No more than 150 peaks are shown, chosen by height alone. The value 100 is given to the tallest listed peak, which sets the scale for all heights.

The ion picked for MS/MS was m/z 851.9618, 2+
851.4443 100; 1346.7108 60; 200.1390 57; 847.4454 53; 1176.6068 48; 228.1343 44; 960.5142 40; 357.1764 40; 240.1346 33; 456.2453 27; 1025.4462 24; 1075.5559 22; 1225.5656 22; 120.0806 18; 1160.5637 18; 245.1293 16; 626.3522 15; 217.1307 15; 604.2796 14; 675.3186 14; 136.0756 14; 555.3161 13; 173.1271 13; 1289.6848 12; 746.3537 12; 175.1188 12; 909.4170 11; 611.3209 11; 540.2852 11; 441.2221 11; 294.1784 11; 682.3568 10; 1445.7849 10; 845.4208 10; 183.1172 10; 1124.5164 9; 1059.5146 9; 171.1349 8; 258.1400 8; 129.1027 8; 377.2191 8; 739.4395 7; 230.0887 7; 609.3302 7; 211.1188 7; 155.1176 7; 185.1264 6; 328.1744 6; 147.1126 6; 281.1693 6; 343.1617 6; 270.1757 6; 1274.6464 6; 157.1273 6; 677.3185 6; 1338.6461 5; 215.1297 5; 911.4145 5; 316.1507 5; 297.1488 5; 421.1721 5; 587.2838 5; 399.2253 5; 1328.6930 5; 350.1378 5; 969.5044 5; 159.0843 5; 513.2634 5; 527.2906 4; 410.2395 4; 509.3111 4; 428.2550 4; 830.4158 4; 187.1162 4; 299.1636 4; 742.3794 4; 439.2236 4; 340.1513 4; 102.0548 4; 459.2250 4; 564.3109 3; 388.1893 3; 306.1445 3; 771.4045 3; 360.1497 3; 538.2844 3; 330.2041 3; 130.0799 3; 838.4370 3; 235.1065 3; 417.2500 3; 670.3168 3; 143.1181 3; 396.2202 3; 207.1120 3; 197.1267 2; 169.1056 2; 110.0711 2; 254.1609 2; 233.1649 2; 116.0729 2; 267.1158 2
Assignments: y(1) +R 175.12; y(3) +LE 417.25; y(4) +F 564.31; y(6) +PW 847.45; y(7) +L 960.51; y(8) +D 1075.56; y(8) 2+ 538.28; y(9) +T 1176.61; y(10) +L 1289.68; y(11) +G 1346.71; y(12) +V 1445.78; b(3) +GTV 258.14; y(6)-NH3 830.42; y(11)-H2O 1328.69; b(3)-H2O 240.13; b(5)-H2O 396.22; b(6)-H2O 509.31; imm. E 102.05; imm. F 120.08
Proposed sequence: GTVVGLTDLPWFLER, probability 99%
Modifications: none | Elemental formula: C80H123N19O22 | Precursor mass error: +0.0 ppm | Cleavages seen: 10 of 14
Further peaks fit a co-eluting peptide: NIEVVAINDPFITVDYAAYM[Oxidation]FK [z=3] - y(1) 147.11; b(2) 228.13; y(2) 294.18; b(3) 357.18; b(4) 456.25; b(5) 555.32; y(4) 604.28; b(6) 626.35; y(5) 675.32; b(7) 739.44; y(6) 746.35; y(7) 909.42

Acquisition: Proteolysis was carried out with trypsin.